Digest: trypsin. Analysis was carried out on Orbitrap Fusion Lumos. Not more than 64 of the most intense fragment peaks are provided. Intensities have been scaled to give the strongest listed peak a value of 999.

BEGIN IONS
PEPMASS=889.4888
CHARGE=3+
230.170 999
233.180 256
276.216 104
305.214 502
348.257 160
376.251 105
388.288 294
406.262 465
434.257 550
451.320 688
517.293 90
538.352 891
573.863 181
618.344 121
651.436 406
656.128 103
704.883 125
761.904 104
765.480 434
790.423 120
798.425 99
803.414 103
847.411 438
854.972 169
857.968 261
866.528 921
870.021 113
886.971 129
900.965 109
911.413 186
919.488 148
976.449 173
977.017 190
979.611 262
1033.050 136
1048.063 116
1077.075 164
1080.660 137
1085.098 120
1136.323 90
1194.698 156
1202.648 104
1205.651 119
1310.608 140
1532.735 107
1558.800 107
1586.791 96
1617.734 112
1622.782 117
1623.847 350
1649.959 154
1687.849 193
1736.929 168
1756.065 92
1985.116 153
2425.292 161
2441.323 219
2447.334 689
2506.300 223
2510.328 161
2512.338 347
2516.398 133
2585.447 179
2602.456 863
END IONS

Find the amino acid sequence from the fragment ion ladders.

Precursor record: m/z 889.4888 | charge 3+ | neutral mass 2665.445 Da.

In the y series, reading runs from the C-terminus and begins at water plus a proton (19.018):
y1 451.320: +432.302 = K(+304.21)
y2 538.352: +87.032 = S
y3 651.436: +113.084 = L/I
y4 765.480: +114.044 = N
y5 866.528: +101.048 = T
y6 979.611: +113.083 = L/I
y7 1080.660: +101.049 = T
y8 1194.698: +114.038 = N
y 1985.116: +790.418 = a gap, left open
Difference between MH+ and the last y ion: 681.34 = a gap, left open

b series, reading in from the N-terminus, initial value a proton (1.007):
b1 434.257: +433.250 = E with the terminal +304.21
b 911.413: +477.156 = a gap, left open
b 1586.791: +675.378 = a gap, left open
b 1687.849: +101.058 = T

b 434.257 plus y 1985.116 differs from the neutral mass plus two protons by 248.09 = a gap that fits M(+15.99) + T (order open)
b 911.413 plus y 1985.116 differs from the neutral mass plus two protons by 229.07 = a gap that fits D + N (order open)
b 911.413 plus y 1194.698 differs from the neutral mass plus two protons by 561.35 = a gap that fits E + K(+304.21) (order open)

Result: [TMTpro]-E<gap 248.09><gap 229.07><gap 561.35>NTLTNLSK[TMTpro], incomplete where a mass is shown. Read L as L or I.

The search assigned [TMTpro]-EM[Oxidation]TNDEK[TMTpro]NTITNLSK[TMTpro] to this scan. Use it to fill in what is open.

M[Oxidation]T weighs 248.083, for the gap of 248.09.
ND weighs 229.070, for the gap of 229.07.
EK[TMTpro] weighs 561.345, for the gap of 561.35.
Its calculated mass is 2665.441 Da, and the precursor gives 2665.445.

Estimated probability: 0.99
Fragment assignments: intact tag = 305.214, a1 = 406.262, b1 = 434.257, y1 = 451.320, b2-CH4SO = 517.293, y2 = 538.352, b3-CH4SO = 618.344, y3 = 651.436, y4 = 765.480, b5-CH4SO = 847.411, y5 = 866.528, y10-NH3^2 = 870.021, b10^2 = 900.965, b5 = 911.413, b6-CH4SO = 976.449, y6 = 979.611, y7 = 1080.660, y8 = 1194.698, a8 = 1558.800, b8 = 1586.791, b9-CH4SO = 1623.847, b9 = 1687.849, b10-CH4SO = 1736.929, y12 = 1985.116